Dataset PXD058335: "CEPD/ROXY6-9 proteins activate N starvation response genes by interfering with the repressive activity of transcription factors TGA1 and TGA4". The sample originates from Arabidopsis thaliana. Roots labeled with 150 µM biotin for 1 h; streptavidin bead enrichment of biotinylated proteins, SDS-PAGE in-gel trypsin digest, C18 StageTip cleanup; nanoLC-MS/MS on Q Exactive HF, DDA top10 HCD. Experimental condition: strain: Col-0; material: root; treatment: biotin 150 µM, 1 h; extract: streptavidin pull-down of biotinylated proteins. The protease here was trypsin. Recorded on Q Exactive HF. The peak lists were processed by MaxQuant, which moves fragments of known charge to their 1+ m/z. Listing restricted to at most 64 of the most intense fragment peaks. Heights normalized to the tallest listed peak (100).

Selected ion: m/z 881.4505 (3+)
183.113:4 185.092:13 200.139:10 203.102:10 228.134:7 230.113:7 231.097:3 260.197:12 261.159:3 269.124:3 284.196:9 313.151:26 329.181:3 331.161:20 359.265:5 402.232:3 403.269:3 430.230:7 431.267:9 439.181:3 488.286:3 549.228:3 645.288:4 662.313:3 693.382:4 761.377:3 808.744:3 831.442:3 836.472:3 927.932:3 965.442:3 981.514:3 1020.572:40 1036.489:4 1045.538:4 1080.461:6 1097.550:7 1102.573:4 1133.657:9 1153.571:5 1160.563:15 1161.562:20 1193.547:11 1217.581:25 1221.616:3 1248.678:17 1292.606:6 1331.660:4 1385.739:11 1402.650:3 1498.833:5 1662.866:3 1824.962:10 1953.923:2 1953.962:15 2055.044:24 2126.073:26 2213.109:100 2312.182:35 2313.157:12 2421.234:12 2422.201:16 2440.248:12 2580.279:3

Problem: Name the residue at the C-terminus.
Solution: K (lysine).

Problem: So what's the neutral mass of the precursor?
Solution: The m/z less the proton mass (1.00728), all multiplied by 3, is 2641.330 Da.

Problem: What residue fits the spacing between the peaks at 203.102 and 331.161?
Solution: The spacing comes out at 128.059. That corresponds to glutamine (Q), residue mass 128.059.

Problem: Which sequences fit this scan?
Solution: TTQVSATEYYLHDLPSSYNLVLK
Confidence: secure, 99%

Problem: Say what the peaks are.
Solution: 185.092 = b2-H2O, 200.139 = internal-QV-CO, 203.102 = b2, 228.134 = internal-QV, 230.113 = internal-TQ, 231.097 = internal-TE, 260.197 = y2, 313.151 = b3-H2O, 329.181 = internal-TQV, 331.161 = b3, 359.265 = y3, 402.232 = a4, 430.230 = b4, 549.228 = internal-PSSYN, 662.313 = internal-PSSYNL, 693.382 = y12++, 831.442 = y14++, 1020.572 = y9, 1133.657 = y10, 1248.678 = y11, 1385.739 = y12, 1498.833 = y13, 1824.962 = y15, 2055.044 = y17, 2126.073 = y18, 2213.109 = y19, 2312.182 = y20, 2422.201 = y21-H2O, 2440.248 = y21

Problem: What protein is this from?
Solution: Serine/threonine-protein kinase VPS15 (VPS15, Q9M0E5), residues 8 to 30; number of other genes with the same peptide: 3.

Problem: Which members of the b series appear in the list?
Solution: b2, b3 and b4.

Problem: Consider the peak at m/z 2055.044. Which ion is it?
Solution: That's y17 at m/z 2055.044, in other words the last 17 residues (TEYYLHDLPSSYNLVLK), charge 1+.

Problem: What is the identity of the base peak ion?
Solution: m/z 2213.109 is assigned as y19, that is, the last 19 residues (SATEYYLHDLPSSYNLVLK), charge 1+.